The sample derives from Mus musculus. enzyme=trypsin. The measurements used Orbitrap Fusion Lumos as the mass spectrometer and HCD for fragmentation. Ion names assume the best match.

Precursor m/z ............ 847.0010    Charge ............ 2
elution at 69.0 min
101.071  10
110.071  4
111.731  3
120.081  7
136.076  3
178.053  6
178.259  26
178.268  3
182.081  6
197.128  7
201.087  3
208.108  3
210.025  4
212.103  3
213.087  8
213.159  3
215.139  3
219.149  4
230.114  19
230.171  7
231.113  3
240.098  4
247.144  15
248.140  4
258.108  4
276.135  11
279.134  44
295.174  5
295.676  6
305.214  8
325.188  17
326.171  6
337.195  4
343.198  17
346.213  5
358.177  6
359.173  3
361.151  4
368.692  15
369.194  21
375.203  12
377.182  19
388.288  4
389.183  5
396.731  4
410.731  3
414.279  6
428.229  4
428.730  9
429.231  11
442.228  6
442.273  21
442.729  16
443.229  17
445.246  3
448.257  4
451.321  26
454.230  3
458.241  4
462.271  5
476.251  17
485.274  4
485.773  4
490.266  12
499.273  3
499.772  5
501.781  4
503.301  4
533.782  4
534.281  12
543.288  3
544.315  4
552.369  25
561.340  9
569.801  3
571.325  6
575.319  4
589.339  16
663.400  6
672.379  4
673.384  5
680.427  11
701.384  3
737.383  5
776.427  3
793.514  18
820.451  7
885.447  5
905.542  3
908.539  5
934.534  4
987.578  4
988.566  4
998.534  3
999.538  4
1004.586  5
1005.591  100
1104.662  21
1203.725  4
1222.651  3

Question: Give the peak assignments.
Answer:
451.321  y1+ +K(+304.21)
552.369  y2+ +T
680.427  y3+ +Q
793.514  y4+ +L
908.539  y5+ +D
1005.591  y6+ +P
503.301  y6++
1104.662  y7+ +V
1203.725  y8+ +V
215.139  b2+ +IT
343.198  b3+ +Q
490.266  b4+ +F
589.339  b5+ +V
663.400  y3-NH3+
987.578  y6-H2O+
988.566  y6-NH3+
544.315  y7-NH3++
197.128  b2-H2O+
325.188  b3-H2O+
326.171  b3-NH3+
571.325  b5-H2O+
462.271  a4+
561.340  a5+
346.213  internal FVV
359.173  internal TQF-H2O
375.203  internal QFV
377.182  internal TQF
454.230  internal PDLQ
476.251  internal TQFV
101.071  imm Q
120.081  imm F
305.214  cleaved tag

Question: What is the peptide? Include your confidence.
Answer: ITQFVVPDLQTK(+304.21)
Reliability: 99%
Competing matches: none

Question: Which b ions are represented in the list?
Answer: b2, b3, b4 and b5.

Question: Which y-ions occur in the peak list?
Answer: y1, y2, y3, y4, y5, y6, y7 and y8.

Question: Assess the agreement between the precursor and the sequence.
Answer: Since the calculated m/z is 846.9964, the error works out to +5.4 ppm.

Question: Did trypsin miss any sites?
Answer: No missed sites.